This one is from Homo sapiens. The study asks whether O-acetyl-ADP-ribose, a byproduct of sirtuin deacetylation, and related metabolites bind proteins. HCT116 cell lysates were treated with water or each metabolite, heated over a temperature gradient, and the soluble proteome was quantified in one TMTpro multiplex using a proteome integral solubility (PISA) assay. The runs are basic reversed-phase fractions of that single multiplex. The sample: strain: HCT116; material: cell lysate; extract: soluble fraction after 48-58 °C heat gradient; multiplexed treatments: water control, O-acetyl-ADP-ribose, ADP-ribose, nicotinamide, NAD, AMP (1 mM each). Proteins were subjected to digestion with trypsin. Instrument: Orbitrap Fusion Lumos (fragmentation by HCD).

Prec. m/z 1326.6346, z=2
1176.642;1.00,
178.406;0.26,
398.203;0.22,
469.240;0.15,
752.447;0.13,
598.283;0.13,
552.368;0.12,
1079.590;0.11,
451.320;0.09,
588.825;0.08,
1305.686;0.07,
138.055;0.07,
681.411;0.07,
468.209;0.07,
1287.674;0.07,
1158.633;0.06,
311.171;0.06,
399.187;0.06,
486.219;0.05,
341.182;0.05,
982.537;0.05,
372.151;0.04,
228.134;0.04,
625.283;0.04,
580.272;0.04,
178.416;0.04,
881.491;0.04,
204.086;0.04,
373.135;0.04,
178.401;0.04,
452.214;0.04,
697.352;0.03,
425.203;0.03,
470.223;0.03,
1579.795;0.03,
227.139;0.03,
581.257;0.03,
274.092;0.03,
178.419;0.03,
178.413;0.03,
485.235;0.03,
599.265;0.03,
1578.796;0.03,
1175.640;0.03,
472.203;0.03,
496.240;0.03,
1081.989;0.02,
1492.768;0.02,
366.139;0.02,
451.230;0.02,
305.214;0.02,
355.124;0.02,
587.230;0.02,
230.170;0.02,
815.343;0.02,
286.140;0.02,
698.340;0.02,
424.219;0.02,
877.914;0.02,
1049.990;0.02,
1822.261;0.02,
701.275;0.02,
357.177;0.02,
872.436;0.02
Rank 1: [Acetyl]-ALNGAEVDDFSWEPPTEAETK[TMTpro] [secure]
Modifications: acetylation on the N-terminus and a TMTpro tag on K21
Cleavages seen: 16 of 20
Protein match: Protein ZNRD2 (ZNRD2, O60232)
Organism: Homo sapiens
Fragment assignments:
451.320,y1
552.368,y2
681.411,y3
752.447,y4
881.491,y5
982.537,y6
1079.590,y7
1176.642,y8
1305.686,y9
1578.796,y11
227.139,b2
341.182,b3
398.203,b4
469.240,b5
598.283,b6
697.352,b7
1158.633,y8-H2O
1287.674,y9-H2O
451.230,b5-H2O
452.214,b5-NH3
580.272,b6-H2O
581.257,b6-NH3
228.134,internal LN
357.177,internal GAEV
372.151,internal NGAE
399.187,internal PTEA
425.203,internal EPPT
496.240,internal PPTEA
625.283,internal PPTEAE
305.214,cleaved tag
1579.795,y11 isotope